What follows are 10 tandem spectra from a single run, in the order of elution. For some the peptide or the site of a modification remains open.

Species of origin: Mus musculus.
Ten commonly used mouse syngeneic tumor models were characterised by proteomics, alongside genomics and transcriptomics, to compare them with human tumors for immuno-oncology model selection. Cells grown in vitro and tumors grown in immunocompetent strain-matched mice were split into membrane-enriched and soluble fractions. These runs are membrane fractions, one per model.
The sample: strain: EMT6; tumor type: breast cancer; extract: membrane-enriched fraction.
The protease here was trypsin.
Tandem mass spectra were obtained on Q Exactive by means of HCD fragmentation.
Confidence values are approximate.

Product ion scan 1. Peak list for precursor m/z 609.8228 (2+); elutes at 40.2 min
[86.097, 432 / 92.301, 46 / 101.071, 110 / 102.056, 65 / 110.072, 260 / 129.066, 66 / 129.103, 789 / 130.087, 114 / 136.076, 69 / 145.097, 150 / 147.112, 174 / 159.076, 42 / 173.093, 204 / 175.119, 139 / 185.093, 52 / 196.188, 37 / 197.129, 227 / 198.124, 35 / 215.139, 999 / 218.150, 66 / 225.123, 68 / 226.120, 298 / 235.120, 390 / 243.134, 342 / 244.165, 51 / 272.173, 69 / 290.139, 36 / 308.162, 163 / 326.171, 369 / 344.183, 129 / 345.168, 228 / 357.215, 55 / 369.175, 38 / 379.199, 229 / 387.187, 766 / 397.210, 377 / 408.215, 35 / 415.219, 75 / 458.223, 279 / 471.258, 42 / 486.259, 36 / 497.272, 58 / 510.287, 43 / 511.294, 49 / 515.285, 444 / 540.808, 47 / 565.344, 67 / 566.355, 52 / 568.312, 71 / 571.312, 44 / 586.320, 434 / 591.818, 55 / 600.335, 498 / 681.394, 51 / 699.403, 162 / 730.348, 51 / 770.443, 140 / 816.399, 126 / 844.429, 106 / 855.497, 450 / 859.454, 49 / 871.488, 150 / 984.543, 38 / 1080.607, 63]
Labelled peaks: none
First choice: unassigned

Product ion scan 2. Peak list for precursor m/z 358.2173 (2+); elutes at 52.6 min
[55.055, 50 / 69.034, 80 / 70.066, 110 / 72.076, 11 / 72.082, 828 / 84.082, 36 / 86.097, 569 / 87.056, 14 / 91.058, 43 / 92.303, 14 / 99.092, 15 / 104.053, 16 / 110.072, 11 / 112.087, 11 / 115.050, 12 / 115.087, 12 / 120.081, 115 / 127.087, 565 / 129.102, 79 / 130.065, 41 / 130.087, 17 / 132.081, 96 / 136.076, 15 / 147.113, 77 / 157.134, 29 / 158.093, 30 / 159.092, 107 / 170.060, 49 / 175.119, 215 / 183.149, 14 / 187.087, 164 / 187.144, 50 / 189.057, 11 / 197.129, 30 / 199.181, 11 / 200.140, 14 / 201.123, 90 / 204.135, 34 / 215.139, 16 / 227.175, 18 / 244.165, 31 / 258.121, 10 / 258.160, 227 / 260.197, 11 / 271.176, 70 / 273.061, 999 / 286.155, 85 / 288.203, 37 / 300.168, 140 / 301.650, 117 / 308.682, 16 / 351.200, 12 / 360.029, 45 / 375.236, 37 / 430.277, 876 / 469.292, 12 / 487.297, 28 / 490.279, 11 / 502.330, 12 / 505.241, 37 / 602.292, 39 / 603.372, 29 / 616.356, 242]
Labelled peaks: none
First choice: none found

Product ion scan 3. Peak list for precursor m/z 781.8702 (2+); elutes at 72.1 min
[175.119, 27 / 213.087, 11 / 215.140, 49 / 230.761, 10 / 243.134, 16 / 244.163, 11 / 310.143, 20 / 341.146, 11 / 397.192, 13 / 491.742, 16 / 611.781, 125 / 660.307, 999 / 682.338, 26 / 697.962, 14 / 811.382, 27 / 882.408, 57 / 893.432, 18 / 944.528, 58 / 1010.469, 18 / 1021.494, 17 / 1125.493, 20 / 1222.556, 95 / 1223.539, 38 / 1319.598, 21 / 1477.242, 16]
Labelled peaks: none
First choice: no peptide assigned

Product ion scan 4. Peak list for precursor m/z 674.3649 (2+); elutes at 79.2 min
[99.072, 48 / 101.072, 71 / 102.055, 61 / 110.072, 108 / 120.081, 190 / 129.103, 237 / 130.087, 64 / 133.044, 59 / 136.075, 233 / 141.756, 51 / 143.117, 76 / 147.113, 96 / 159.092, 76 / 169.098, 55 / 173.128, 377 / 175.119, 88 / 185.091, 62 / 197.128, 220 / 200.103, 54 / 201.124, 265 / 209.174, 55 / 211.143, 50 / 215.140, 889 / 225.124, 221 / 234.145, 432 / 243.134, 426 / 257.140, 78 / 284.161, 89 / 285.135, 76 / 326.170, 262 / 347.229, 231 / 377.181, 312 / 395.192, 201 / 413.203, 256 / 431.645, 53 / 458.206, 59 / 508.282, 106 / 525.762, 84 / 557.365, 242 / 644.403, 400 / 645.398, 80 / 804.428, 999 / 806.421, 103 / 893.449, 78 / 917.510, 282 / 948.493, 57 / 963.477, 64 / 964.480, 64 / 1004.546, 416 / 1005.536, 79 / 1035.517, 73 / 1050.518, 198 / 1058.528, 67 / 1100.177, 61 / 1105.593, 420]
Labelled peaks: none
First choice: not identified

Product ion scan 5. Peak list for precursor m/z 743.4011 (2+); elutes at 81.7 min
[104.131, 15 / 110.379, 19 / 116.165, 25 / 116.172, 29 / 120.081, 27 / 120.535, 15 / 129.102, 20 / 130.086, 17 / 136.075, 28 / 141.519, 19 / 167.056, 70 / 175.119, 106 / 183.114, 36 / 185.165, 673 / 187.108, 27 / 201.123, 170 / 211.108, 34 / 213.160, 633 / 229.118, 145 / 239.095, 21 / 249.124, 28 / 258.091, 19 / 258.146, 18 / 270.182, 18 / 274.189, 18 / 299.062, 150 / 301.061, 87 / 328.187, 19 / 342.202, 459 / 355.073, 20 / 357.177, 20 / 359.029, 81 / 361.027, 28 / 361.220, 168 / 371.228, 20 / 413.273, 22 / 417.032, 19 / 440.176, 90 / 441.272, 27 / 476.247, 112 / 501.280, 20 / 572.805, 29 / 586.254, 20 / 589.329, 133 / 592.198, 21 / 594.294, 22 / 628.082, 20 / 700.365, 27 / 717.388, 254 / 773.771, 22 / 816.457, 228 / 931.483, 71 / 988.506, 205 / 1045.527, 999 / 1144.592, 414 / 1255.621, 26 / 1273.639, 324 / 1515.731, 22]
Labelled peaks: none
First choice: unknown

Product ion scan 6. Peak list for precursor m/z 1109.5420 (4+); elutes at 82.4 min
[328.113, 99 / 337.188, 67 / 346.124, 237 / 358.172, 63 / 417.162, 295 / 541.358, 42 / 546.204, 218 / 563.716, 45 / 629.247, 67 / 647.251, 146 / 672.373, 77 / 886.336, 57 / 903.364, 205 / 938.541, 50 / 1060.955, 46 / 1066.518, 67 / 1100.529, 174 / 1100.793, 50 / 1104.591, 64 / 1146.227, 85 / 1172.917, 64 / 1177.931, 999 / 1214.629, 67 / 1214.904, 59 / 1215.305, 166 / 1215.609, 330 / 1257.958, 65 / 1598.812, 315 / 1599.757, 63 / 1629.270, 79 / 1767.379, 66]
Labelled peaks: none
First choice: unassigned

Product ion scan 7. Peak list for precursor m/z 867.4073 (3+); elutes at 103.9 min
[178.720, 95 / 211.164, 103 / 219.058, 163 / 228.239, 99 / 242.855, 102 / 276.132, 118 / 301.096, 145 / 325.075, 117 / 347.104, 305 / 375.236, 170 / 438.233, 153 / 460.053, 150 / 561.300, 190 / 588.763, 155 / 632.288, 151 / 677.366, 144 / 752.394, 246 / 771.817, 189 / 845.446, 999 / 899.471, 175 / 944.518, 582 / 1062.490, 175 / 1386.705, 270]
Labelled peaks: none
First choice: no peptide assigned

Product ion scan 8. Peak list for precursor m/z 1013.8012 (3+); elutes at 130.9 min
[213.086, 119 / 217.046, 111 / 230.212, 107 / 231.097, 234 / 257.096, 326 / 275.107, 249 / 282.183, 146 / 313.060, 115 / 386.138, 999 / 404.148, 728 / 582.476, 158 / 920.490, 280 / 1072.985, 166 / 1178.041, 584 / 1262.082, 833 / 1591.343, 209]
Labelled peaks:
213.086	int TE-18
231.097	int TE
257.096	b2-18
275.107	b2
282.183	int IPA
386.138	b3-18
404.148	b3
1072.985	y19^2+
1178.041	y21^2+
1262.082	y23^2+
First choice: [+42.0106]-MTEIPAPLSYFQNAQMSEDSHSSSAIR (possible)

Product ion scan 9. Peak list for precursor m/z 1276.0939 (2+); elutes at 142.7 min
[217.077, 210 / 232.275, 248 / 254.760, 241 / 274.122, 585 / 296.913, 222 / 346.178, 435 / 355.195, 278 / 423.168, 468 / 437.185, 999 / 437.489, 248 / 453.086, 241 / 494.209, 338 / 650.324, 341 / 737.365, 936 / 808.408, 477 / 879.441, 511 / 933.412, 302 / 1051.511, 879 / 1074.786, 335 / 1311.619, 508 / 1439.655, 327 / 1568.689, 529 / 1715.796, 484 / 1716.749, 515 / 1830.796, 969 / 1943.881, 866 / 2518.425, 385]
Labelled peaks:
274.122	b2
423.168	int C[+57.0215]YV
437.185	b3
650.324	y6
737.365	y7
808.408	y8
879.441	y9
1051.511	y11
1311.619	y13
1439.655	y14
1568.689	y15
1715.796	y16
1830.796	y17
1943.881	y18
First choice: LC[+57.0215]YVALDFEQEMATAASSSSLEK isolated at M+1 (probable)
Formula: C109H172N26O40S2; Theoretical neutral mass: 2549.1666 Da; Cleavages seen: 13 of 22; Residues whose order the peaks leave open: L1-C2, V4-A5, E11-M12, A13-T14, S18-K23

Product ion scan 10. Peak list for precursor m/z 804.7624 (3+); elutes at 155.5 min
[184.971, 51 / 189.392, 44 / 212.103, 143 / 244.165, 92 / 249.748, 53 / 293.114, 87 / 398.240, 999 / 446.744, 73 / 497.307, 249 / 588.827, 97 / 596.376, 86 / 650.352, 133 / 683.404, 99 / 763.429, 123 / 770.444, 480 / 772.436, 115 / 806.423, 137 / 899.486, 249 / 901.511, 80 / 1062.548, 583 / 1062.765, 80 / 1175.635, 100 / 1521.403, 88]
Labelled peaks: none
First choice: not identified